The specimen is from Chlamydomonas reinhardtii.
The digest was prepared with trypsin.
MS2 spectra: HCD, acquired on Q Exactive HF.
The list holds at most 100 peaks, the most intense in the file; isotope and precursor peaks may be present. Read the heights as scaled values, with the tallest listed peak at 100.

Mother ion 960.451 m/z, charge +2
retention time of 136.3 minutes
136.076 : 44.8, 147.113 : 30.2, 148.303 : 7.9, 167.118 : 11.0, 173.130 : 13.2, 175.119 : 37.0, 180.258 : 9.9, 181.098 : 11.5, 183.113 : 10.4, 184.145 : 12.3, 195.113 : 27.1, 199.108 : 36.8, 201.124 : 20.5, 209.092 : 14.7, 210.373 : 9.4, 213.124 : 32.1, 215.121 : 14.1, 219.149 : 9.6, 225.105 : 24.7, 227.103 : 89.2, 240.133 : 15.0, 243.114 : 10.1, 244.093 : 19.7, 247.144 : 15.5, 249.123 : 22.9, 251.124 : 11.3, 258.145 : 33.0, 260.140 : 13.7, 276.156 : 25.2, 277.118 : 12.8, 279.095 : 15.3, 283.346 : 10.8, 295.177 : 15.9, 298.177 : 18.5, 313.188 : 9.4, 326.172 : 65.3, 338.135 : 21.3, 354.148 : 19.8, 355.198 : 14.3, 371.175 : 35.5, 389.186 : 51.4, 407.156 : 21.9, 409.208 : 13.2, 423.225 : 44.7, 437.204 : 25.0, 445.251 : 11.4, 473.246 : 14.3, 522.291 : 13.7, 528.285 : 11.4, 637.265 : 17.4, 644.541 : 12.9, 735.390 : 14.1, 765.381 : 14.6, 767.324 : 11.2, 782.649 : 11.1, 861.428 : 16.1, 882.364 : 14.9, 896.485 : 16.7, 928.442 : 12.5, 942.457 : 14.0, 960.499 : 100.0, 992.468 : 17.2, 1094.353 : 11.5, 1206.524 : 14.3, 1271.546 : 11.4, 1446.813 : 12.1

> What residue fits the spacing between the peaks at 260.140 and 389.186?
The gap is 129.046, which matches glutamate (E), residue mass 129.043.

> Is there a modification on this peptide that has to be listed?
Modifications to report: none.

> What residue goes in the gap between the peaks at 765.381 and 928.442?
Subtraction gives 163.061, which matches the residue mass of tyrosine (Y) (163.063).

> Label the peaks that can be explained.
147.113 is y1+ | 276.156 is y2+ | 423.225 is y3+ | 522.291 is y4+ | 765.381 is y6+ | 928.442 is y7+ | 260.140 is b2+ | 389.186 is b3+ | 861.428 is b7+ | 992.468 is b8+ | 258.145 is y2-H2O+ | 243.114 is b2-NH3+ | 371.175 is b3-H2O+ | 326.172 is PEV internal | 407.156 is YDQ internal | 136.076 is imm. Y

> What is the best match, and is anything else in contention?
1) KMEPEVFMYDQVFEK | 99%